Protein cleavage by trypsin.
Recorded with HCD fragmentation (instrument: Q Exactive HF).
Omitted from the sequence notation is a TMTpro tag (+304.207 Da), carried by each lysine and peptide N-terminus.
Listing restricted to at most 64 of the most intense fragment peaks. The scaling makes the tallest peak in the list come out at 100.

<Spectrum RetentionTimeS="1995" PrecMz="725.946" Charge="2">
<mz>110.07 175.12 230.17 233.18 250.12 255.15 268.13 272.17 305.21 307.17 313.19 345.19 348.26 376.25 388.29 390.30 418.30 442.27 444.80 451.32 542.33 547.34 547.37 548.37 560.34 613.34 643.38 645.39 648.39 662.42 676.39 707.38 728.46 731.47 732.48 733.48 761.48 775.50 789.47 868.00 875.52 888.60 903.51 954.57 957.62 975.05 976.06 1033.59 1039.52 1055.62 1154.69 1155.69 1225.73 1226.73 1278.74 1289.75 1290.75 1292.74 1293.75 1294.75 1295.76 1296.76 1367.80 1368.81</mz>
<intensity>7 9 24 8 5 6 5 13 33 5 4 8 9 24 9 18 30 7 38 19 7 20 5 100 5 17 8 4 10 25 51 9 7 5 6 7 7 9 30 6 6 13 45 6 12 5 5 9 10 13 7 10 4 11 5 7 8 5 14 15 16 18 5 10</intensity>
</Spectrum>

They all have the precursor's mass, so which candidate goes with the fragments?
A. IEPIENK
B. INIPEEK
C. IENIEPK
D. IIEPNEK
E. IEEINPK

Answer E: IEEINPK. Match counts for b and y ions: 4 for A, 3 for B, 6 for C, 3 for D and 10 for E.

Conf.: 0.99
Assignments: y2+ = 548.37, b3+ = 676.39, b5+ = 903.51, tag ion = 305.21, b1+ = 418.30, b4+ = 789.47, y3+ = 662.42, b2+ = 547.34, y1+ = 451.32, a1+ = 390.30, a3+ = 648.39, y6+ = 1033.59, y4+ = 775.50, a4+ = 761.48, a5+ = 875.52, y3-NH3+ = 645.39
Probably co-isolated: APSM(ox)VAAAVTYSKPR (3+), giving y1+ = 175.12, y2+ = 272.17, b3+ = 560.34, b4+ = 707.38, y5+ = 954.57, y6+ = 1055.62, y7+ = 1154.69, y8+ = 1225.73, y9+ = 1296.76, y10+ = 1367.80